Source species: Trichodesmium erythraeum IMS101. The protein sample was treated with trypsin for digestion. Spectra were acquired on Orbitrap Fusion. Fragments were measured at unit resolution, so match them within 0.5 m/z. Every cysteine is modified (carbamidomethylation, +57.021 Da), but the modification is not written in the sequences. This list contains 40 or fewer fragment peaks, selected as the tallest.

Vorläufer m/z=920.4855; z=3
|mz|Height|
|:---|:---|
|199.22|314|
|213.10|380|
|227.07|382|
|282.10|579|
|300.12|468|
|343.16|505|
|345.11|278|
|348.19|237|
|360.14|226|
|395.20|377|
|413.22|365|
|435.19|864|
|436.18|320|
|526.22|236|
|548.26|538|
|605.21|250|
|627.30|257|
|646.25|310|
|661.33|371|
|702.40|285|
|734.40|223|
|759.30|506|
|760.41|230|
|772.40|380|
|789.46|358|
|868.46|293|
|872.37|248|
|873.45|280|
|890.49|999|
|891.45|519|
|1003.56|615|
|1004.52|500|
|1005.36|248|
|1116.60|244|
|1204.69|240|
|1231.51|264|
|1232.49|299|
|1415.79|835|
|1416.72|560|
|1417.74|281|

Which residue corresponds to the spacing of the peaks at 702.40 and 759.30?
The gap comes to 56.90. The residue that fits is glycine (G), residue mass 57.02.

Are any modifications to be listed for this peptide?
Modifications to report: none.

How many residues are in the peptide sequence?
Number of residues: 25.

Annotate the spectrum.
348.19: y3 +SNK, 435.19: y4 +S, 548.26: y5 +L, 661.33: y6 +L, 789.46: y7 +Q, 395.20: y7^2, 890.49: y8 +T, 1003.56: y9 +I, 1116.60: y10 +I, 1415.79: y13 +PDS, 227.07: b2 +LL, 702.40: b6, 759.30: b7 +G, 872.37: b8 +L, 1231.51: b11 +TEE, 772.40: y7-17, 873.45: y8-17, 199.22: a2, 436.18: y4 M+1, 760.41: b7 M+1, 891.45: y8 M+1, 1004.52: y9 M+1, 1416.72: y13 M+1

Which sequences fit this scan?
* LLLCSDGLTEELPDSIITQLLSSNK (confidence 99%)

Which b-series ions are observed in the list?
b2, b6, b7, b8 and b11.

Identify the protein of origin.
Protein serine/threonine phosphatases (Tery_3297, Q10ZB9), residues 186 to 210.